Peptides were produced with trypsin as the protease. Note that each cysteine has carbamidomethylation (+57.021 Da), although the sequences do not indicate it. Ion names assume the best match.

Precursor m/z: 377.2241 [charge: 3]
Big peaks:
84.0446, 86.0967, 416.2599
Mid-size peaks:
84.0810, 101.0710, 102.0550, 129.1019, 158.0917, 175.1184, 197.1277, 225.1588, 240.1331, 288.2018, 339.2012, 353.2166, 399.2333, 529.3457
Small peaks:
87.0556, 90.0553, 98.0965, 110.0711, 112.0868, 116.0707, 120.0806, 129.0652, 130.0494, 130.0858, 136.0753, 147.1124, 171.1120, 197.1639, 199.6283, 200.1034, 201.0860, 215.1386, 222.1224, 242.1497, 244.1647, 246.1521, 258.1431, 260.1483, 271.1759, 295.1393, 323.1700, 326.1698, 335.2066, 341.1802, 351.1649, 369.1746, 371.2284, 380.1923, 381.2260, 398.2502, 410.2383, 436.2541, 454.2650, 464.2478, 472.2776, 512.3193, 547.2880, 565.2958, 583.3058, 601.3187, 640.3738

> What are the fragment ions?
{"y1 +R": 175.1184, "y2 +L": 288.2018, "y3 +Q": 416.2599, "y4 +L": 529.3457, "b2 +EK": 258.1431, "b3 +L": 371.2284, "b4 +T": 472.2776, "b5 +E": 601.3187, "y1-NH3": 158.0917, "y2-NH3": 271.1759, "y3-H2O": 398.2502, "y3-NH3": 399.2333, "y4-NH3": 512.3193, "y5-H2O": 640.3738, "b2-H2O": 240.1331, "b3-H2O": 353.2166, "b4-H2O": 454.2650, "b5-H2O": 583.3058, "a1": 102.0550, "int. LT-H2O": 197.1277, "int. LT": 215.1386, "int. LQ": 242.1497, "Imm-E-H2O": 84.0446, "Imm-K-NH3": 84.0810, "Imm-L/I": 86.0967, "Imm-Q": 101.0710, "Imm-R-NH3": 112.0868}

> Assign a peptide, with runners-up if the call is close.
EKLTELQLR (confidence 0.99)

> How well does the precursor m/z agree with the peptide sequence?
From the calculated m/z, 377.2240, an error of +0.2 ppm follows.

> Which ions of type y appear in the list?
y1, y2, y3 and y4.